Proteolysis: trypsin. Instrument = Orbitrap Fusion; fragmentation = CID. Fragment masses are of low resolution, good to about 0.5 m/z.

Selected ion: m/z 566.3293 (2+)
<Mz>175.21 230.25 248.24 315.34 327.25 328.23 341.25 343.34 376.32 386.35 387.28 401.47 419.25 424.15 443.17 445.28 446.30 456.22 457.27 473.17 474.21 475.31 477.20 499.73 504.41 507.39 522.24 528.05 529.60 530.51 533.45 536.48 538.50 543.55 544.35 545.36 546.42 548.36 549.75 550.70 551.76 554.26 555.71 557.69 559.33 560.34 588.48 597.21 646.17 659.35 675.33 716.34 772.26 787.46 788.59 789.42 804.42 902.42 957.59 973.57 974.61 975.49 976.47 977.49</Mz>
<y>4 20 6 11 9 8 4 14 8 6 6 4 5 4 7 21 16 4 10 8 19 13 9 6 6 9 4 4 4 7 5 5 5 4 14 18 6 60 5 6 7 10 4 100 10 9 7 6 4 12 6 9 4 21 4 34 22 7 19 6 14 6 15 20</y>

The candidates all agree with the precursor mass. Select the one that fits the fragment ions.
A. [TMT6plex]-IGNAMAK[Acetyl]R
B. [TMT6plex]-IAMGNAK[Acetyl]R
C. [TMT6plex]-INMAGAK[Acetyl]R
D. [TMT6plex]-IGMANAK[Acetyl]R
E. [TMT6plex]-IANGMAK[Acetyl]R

[TMT6plex]-INMAGAK[Acetyl]R, choice C. Matched fragment ions of the b and y series: 6 for A, 8 for B, 12 for C, 7 for D and 7 for E.

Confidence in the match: confident, 99%
Explained peaks: 175.21 y1 | 315.34 a1 | 327.25 y2-H2O | 343.34 b1 | 456.22 y4-NH3 | 457.27 b2 | 473.17 y4 | 544.35 y5 | 557.69 parent-H2O++ | 588.48 b3 | 659.35 b4 | 675.33 y6 | 716.34 b5 | 787.46 b6 | 788.59 b6 13C | 789.42 y7 | 957.59 b7